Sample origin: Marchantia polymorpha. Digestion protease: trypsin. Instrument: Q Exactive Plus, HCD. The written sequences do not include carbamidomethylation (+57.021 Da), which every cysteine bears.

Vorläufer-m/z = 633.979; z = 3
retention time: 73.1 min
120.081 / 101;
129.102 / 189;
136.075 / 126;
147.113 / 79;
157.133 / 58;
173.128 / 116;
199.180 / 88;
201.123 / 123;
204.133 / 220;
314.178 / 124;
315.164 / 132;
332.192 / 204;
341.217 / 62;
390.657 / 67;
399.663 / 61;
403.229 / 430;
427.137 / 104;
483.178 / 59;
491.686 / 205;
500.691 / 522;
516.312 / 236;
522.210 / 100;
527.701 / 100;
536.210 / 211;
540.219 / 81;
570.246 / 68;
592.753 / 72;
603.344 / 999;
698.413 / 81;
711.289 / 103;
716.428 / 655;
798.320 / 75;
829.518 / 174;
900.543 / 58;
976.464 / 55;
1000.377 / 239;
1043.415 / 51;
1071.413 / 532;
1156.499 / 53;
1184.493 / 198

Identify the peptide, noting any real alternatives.
CEHLGNSSDALLSIAQGK 0.99

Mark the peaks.
147.11 is y1; 204.13 is y2; 332.19 is y3; 403.23 is y4; 516.31 is y5; 603.34 is y6; 716.43 is y7; 829.52 is y8; 900.54 is y9; 427.14 is b3; 540.22 is b4; 711.29 is b6; 798.32 is b7; 399.66 is b7^2; 1000.38 is b9; 500.69 is b9^2; 1071.41 is b10; 536.21 is b10^2; 1184.49 is b11; 592.75 is b11^2; 129.10 is y1-H2O; 315.16 is y3-NH3; 698.41 is y7-H2O; 522.21 is b4-H2O; 390.66 is b7-H2O^2; 491.69 is b9-H2O^2; 527.70 is b10-NH3^2; 1043.42 is a10; 1156.50 is a11; 173.13 is internal LS-CO; 201.12 is internal LS